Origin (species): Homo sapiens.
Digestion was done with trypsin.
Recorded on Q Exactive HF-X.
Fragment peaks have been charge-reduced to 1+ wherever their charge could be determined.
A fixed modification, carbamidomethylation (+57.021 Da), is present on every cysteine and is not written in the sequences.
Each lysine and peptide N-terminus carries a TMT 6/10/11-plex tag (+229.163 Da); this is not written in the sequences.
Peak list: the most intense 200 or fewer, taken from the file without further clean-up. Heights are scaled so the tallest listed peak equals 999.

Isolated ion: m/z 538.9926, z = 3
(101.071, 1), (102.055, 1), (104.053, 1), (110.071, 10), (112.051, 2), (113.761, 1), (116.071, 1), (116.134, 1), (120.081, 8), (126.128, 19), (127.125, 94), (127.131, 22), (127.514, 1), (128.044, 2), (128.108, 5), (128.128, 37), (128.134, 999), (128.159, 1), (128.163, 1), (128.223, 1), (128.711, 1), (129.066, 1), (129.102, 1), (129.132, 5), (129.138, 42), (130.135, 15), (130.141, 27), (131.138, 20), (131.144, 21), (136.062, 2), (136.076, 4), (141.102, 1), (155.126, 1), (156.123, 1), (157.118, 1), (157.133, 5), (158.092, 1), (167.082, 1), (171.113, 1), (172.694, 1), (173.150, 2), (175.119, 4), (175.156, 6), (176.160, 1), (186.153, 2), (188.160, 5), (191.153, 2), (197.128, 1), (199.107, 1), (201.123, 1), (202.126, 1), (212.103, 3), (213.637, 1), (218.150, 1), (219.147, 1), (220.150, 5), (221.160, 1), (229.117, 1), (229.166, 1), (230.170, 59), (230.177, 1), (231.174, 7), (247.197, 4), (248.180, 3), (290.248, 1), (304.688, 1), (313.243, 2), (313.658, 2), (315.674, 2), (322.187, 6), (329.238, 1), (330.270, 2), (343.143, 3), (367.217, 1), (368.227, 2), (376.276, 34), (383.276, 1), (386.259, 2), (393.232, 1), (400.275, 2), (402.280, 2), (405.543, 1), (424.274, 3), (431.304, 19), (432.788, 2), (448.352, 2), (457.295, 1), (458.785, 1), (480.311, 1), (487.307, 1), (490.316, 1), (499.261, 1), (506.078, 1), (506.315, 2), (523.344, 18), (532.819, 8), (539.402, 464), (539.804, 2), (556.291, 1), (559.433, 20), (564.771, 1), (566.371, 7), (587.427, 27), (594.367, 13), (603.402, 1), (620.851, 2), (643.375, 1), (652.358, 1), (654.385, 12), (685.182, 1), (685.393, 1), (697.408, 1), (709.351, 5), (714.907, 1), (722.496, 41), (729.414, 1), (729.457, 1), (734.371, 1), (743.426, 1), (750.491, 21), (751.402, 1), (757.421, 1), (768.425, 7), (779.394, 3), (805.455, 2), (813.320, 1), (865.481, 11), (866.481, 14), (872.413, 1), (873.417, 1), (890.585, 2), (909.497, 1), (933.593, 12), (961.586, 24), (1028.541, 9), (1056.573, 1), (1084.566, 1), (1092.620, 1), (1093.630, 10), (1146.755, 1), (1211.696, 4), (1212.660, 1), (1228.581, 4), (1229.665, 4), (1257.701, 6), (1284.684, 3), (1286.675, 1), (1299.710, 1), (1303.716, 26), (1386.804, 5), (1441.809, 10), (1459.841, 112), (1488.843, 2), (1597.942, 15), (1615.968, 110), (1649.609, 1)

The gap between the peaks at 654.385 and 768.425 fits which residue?
With a residue mass of 114.043, asparagine (N) matches the gap of 114.040.

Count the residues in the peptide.
It has 7 residues.

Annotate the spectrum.
* 104.053 = immonium M
* 120.081 = immonium F
* 126.128 = reporter
* 127.125 = reporter
* 127.131 = reporter
* 128.128 = reporter
* 128.134 = reporter
* 129.132 = reporter
* 129.138 = reporter
* 130.135 = reporter
* 130.141 = reporter
* 131.138 = reporter
* 131.144 = reporter
* 136.076 = immonium Y
* 230.170 = whole tag
* 231.174 = whole tag isotope
* 343.143 = internal-PNM
* 376.276 = y1
* 424.274 = b3++
* 506.315 = y2-NH3
* 523.344 = y2
* 559.433 = a1
* 587.427 = b1
* 654.385 = y3
* 722.496 = a2
* 750.491 = b2
* 751.402 = y4-NH3
* 768.425 = y4
* 865.481 = y5
* 933.593 = a4
* 961.586 = b4
* 1028.541 = y6
* 1092.620 = b5

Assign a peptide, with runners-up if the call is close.
#1 KYPNMFK (confidence 0.99)

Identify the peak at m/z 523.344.
At m/z 523.344 the ion is y2, which denotes the last 2 residues (FK), charge 1+.

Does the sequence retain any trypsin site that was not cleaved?
The chain stayed uncut after K1, which makes 1.

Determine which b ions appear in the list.
b1, b2, b3, b4 and b5.